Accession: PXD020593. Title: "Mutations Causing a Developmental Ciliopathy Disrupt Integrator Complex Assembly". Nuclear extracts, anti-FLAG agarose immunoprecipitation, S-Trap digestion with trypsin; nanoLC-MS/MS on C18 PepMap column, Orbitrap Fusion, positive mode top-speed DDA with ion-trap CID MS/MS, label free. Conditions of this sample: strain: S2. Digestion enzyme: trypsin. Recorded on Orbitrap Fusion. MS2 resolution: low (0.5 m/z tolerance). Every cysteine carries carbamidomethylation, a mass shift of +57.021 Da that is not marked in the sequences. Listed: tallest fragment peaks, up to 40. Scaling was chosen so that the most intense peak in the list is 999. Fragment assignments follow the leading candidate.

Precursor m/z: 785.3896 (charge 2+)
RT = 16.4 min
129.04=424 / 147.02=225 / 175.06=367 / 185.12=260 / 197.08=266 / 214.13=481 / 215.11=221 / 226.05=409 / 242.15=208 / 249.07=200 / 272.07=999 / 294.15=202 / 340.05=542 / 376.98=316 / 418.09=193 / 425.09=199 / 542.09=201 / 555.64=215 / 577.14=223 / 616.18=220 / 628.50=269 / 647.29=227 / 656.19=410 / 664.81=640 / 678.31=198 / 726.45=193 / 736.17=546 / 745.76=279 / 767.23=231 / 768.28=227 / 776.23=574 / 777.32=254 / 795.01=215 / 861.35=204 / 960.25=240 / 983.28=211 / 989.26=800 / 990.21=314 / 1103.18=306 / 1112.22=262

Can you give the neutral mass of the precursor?
1568.765 Da = 2 × (m/z − 1.00728).

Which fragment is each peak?
mz,ion
147.02,y1
989.26,y9
1103.18,y10
616.18,y11++
664.81,y12++
242.15,b2
129.04,y1-H2O
214.13,a2
678.31,b6 or y6
776.23,precursor-H2O++
990.21,y9 iso1

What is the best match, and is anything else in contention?
QLPQNPVDCNSVAK, 0.98